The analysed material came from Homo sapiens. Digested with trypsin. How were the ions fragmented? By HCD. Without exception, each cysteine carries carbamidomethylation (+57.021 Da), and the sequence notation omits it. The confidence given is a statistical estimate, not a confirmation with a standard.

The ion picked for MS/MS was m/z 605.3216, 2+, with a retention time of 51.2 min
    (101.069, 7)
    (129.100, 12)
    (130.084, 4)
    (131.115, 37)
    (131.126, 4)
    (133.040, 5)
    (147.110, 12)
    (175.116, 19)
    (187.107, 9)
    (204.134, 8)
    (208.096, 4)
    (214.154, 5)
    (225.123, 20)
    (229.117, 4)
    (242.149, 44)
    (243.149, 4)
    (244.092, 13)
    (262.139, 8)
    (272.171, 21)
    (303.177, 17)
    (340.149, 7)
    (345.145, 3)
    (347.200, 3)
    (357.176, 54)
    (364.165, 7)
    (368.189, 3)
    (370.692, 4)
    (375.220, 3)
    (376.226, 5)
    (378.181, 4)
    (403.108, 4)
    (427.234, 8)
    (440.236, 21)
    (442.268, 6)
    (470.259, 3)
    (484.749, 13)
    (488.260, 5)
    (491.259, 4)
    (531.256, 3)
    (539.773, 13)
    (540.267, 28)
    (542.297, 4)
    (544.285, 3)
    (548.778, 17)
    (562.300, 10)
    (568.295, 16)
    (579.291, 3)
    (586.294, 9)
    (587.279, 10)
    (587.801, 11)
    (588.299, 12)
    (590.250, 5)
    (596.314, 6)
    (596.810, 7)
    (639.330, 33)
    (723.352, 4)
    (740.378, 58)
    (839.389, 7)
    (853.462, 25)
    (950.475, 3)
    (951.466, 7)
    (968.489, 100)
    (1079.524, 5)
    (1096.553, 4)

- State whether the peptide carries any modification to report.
  No, there is none to report.

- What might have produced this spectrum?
  * LQDLTAQHQR (secure)

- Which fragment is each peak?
  101.069 = Imm-Q | 175.116 = y1 | 214.154 = a2 | 225.123 = b2-NH3 | 229.117 = int. DL | 242.149 = b2 | 244.092 = int. QD | 303.177 = y2 | 340.149 = b3-NH3 | 357.176 = b3 | 370.692 = y6 2+ | 427.234 = y7 2+ | 440.236 = y3 | 442.268 = a4 | 470.259 = b4 | 484.749 = y8 2+ | 539.773 = y9-H2O 2+ | 540.267 = y9-NH3 2+ | 548.778 = y9 2+ | 568.295 = y4 | 596.314 = p-H2O 2+ | 596.810 = p-NH3 2+ | 639.330 = y5 | 723.352 = y6-NH3 | 740.378 = y6 | 853.462 = y7 | 950.475 = y8-H2O | 951.466 = y8-NH3 | 968.489 = y8 | 1079.524 = y9-NH3 | 1096.553 = y9

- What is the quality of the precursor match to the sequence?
  A theoretical m/z of 605.3204 puts the error at +2.0 ppm.